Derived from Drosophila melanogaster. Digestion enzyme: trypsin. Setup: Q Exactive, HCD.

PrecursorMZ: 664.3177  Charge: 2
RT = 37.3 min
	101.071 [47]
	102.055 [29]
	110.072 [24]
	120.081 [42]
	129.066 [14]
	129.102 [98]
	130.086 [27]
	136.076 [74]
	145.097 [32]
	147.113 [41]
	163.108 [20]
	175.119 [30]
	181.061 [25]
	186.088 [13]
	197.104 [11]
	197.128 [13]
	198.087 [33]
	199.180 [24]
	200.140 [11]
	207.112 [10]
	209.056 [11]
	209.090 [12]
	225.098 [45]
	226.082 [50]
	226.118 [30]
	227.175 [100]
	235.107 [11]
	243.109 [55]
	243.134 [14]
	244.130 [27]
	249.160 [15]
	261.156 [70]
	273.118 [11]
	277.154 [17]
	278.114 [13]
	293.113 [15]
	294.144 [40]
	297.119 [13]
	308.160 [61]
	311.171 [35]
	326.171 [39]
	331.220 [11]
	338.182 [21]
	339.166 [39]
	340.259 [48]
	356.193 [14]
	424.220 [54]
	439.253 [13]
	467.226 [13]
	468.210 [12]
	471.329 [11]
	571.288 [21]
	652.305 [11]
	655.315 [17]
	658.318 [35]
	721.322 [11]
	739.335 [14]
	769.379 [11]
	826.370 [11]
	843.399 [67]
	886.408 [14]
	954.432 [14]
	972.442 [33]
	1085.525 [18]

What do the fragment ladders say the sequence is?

The precursor at m/z 664.3177, charge 2+, has a neutral mass of 1326.621 Da.

y series, read from the C-terminus, beginning at water plus a proton (19.018):
y1 147.113: +128.095 = K
y2 261.156: +114.043 = N
y3 424.220: +163.064 = Y
y4 571.288: +147.068 = F
y5 658.318: +87.030 = S
y7 843.399: +185.081 = possibly A + N, or G + Q
y8 972.442: +129.043 = E
y9 1085.525: +113.083 = L/I
Step from the last y ion to MH+: 242.10 = possibly N + Q

b ladder (N-terminus first), start = proton (1.007):
b2 243.109: +242.102 = possibly N + Q
b3 356.193: +113.084 = L/I

Result: {242.102}LE{185.081}SFYNK, incomplete where a mass is shown. Read L as L or I.

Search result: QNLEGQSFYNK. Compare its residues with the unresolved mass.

242.102: QN, 242.102 by calculation
185.081: GQ, 185.080 by calculation
Whole peptide: calculated 1326.620 Da, measured 1326.621.

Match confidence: 0.99
Annotation:
- 101.071: a1
- 102.055: immonium E
- 120.081: immonium F
- 129.102: y1-H2O
- 130.086: y1-NH3
- 136.076: immonium Y
- 147.113: y1
- 186.088: internal GQ
- 207.112: internal SF-CO
- 225.098: b2-H2O
- 226.082: b2-NH3
- 235.107: internal SF
- 243.109: b2
- 243.134: internal LE
- 244.130: y2-NH3
- 261.156: y2
- 273.118: internal GQS
- 278.114: internal YN
- 338.182: b3-H2O
- 339.166: b3-NH3
- 356.193: b3
- 424.220: y3
- 467.226: b4-H2O
- 468.210: b4-NH3
- 571.288: y4
- 652.305: b6-H2O
- 655.315: p-H2O++
- 658.318: y5
- 739.335: b7-H2O
- 826.370: y7-NH3
- 843.399: y7
- 886.408: b8-H2O
- 954.432: y8-H2O
- 972.442: y8
- 1085.525: y9